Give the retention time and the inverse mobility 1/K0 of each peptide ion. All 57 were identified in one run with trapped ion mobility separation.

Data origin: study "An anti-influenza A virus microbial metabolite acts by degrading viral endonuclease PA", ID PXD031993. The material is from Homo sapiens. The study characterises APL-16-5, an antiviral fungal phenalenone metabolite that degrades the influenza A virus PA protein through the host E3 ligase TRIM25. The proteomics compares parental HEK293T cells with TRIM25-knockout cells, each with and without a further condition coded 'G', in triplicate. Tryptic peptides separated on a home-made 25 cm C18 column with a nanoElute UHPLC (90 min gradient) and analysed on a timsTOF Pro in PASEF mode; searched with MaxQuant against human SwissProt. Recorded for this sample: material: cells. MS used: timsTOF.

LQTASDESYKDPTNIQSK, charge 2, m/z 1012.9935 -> 1/K0 1.172, RT 18.2 min
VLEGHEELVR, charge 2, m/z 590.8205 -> 1/K0 0.970, RT 17.1 min
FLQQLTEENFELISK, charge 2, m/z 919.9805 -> 1/K0 1.150, RT 71.6 min
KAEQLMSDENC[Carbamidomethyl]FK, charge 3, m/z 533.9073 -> 1/K0 0.770, RT 22.7 min
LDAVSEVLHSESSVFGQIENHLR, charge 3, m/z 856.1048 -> 1/K0 1.107, RT 81.2 min
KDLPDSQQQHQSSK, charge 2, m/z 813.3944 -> 1/K0 1.035, RT 6.4 min
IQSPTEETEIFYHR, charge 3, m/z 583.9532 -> 1/K0 0.868, RT 40.9 min
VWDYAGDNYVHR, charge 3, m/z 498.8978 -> 1/K0 0.823, RT 31.3 min
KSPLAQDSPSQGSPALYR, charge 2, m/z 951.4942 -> 1/K0 1.164, RT 26.1 min
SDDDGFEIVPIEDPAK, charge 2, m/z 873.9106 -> 1/K0 1.079, RT 62.5 min
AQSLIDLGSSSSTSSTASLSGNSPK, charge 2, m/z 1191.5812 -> 1/K0 1.304, RT 46.4 min
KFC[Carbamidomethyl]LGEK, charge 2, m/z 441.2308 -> 1/K0 0.798, RT 12.8 min
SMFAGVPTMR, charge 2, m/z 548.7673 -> 1/K0 0.870, RT 47.5 min
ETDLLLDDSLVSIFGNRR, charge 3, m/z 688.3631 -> 1/K0 0.976, RT 82.0 min
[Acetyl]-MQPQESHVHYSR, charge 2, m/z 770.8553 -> 1/K0 1.042, RT 14.2 min
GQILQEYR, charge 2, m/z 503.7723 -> 1/K0 0.869, RT 23.6 min
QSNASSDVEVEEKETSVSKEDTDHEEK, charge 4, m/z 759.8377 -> 1/K0 0.970, RT 11.9 min
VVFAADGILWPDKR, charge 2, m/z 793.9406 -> 1/K0 1.114, RT 62.3 min
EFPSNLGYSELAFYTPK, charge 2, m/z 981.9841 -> 1/K0 1.165, RT 75.0 min
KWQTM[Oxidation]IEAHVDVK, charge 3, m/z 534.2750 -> 1/K0 0.816, RT 26.8 min
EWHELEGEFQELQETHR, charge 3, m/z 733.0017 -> 1/K0 0.942, RT 50.5 min
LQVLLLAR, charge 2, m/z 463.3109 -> 1/K0 0.850, RT 57.7 min
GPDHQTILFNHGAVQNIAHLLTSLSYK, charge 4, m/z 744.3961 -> 1/K0 0.987, RT 79.4 min
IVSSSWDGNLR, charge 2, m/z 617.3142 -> 1/K0 0.907, RT 33.2 min
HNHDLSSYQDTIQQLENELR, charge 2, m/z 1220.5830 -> 1/K0 1.278, RT 67.7 min
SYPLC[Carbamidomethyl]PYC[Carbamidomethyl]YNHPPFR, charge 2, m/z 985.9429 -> 1/K0 1.161, RT 46.8 min
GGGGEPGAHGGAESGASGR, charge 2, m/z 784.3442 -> 1/K0 0.989, RT 6.5 min
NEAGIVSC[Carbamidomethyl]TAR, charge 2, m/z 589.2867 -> 1/K0 0.910, RT 14.7 min
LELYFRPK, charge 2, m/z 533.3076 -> 1/K0 0.894, RT 38.5 min
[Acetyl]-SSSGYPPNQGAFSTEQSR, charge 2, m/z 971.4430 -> 1/K0 1.137, RT 33.0 min
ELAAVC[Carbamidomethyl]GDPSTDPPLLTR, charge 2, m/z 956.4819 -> 1/K0 1.163, RT 52.4 min
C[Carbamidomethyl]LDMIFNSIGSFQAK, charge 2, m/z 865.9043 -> 1/K0 1.098, RT 78.4 min
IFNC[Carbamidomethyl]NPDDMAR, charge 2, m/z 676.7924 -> 1/K0 1.004, RT 29.6 min
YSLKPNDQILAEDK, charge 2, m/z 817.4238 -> 1/K0 1.086, RT 32.9 min
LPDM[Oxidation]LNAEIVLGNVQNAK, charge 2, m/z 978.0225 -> 1/K0 1.181, RT 66.0 min
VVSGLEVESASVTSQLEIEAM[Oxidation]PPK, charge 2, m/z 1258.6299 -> 1/K0 1.336, RT 60.3 min
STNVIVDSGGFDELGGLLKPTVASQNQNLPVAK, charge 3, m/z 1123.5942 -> 1/K0 1.119, RT 76.7 min
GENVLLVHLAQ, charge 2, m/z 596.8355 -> 1/K0 0.937, RT 54.9 min
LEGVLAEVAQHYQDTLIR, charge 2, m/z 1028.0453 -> 1/K0 1.296, RT 74.2 min
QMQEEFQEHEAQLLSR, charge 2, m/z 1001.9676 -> 1/K0 1.180, RT 41.0 min
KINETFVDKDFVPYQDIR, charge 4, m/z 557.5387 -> 1/K0 0.855, RT 49.4 min
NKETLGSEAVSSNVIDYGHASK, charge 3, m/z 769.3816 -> 1/K0 1.018, RT 30.1 min
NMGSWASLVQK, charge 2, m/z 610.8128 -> 1/K0 0.925, RT 50.7 min
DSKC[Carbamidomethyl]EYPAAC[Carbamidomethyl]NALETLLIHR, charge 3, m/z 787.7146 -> 1/K0 1.024, RT 66.5 min
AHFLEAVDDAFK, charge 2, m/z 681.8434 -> 1/K0 0.983, RT 51.2 min
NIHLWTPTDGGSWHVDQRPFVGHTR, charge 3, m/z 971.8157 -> 1/K0 1.072, RT 49.1 min
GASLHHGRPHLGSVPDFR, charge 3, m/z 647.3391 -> 1/K0 0.878, RT 19.1 min
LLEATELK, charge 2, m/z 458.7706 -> 1/K0 0.821, RT 29.6 min
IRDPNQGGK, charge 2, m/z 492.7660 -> 1/K0 0.821, RT 6.2 min
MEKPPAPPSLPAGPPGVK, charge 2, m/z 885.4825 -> 1/K0 1.117, RT 40.4 min
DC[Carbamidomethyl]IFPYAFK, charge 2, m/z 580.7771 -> 1/K0 0.857, RT 64.0 min
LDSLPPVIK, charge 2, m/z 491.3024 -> 1/K0 0.825, RT 44.3 min
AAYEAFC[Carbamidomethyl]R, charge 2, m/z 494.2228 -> 1/K0 0.817, RT 21.8 min
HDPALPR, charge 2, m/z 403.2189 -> 1/K0 0.772, RT 8.9 min
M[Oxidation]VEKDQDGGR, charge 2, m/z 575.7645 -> 1/K0 0.869, RT 1.1 min
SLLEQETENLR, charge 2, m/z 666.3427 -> 1/K0 0.938, RT 39.6 min
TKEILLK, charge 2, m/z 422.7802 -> 1/K0 0.808, RT 14.1 min